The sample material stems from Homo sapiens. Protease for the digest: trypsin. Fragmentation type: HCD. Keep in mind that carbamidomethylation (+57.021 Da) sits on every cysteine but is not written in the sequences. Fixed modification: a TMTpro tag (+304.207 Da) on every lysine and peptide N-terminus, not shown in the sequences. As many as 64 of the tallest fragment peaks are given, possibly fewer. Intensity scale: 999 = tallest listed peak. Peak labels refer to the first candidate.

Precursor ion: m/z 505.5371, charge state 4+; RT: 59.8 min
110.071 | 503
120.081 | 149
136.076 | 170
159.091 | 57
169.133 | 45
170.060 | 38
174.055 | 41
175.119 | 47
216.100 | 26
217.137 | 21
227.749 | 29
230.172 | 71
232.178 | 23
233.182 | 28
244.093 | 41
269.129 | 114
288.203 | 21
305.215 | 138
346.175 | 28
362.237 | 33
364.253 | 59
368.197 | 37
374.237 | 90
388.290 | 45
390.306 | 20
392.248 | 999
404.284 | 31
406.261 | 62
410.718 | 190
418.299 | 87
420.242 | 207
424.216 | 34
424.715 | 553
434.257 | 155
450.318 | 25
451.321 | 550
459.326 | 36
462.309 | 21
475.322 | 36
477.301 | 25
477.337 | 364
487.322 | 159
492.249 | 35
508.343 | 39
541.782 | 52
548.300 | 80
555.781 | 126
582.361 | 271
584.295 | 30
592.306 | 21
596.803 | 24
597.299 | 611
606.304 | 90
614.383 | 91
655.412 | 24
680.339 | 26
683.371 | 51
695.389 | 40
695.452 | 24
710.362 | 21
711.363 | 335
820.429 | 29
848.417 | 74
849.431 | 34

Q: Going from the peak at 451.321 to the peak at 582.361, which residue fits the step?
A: The observed gap, 131.040, agrees with the residue mass of methionine (M), 131.040.

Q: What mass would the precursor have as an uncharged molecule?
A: M = (m/z − 1.00728) × 4 = 2018.119 Da.

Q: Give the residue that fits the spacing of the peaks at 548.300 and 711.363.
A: The observed gap, 163.063, agrees with the residue mass of tyrosine (Y), 163.063.

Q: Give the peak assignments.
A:
597.299	b(7)-H2O++
424.715	b(4)++
451.321	y(1)
110.071	H immonium
711.363	b(3)
582.361	y(2)
136.076	Y immonium
434.257	b(1)
305.215	tag ion
555.781	b(6)++
606.304	b(7)++
548.300	b(2)
848.417	b(4)
406.261	a(1)
683.371	a(3)
820.429	a(4)

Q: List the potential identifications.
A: ENYHYVTILMK 99%

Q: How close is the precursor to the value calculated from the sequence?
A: m/z calculated: 505.5362. Resulting error: +1.8 ppm.

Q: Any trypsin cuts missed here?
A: Missed cleavages: none.

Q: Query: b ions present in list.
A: b1, b2, b3, b4, b6 and b7.

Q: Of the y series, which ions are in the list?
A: y1 and y2.